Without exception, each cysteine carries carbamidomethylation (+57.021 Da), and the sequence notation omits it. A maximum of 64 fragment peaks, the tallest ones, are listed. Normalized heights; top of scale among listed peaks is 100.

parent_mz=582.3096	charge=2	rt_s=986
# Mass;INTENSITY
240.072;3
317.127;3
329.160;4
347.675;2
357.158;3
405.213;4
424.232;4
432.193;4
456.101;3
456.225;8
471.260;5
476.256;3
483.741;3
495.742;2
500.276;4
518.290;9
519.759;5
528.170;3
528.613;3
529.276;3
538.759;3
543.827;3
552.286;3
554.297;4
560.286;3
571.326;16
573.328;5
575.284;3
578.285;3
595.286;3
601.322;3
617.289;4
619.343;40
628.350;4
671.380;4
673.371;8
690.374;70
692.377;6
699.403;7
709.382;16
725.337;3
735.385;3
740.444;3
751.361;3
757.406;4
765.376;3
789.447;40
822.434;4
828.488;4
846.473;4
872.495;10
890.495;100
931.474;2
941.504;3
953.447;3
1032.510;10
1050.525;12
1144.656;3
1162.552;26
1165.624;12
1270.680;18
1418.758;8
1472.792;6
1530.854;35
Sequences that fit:
  LCTVATLRET 0.99
Modified residues: only the fixed ones | Molecular formula: C48H86N14O17S | Calculated monoisotopic mass: 1162.6016 Da | Cleavages seen: 7 of 9 | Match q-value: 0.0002 | Source protein: Albumin (ALB, P02768) | Protein positions: 98-107 | Organism: Homo sapiens | Precursor neutral mass: 1162.605 Da | Termini: one end was not made by the enzyme | Order not fixed by the main ion series: R8-T10
Ion assignments:
mz,ion
357.158,b3-H2O
405.213,y3
432.193,internal CTVA
456.225,b4-H2O
500.276,y4-H2O
518.290,y4
601.322,y5-H2O
619.343,y5
690.374,y6
789.447,y7
872.495,y8-H2O
890.495,y8
1032.510,y9-H2O
1050.525,y9

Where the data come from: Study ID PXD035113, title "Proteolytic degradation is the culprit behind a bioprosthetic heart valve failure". Sample species: Homo sapiens. Proteins were proteolysed with trypsin. Tandem mass spectra were obtained on maXis.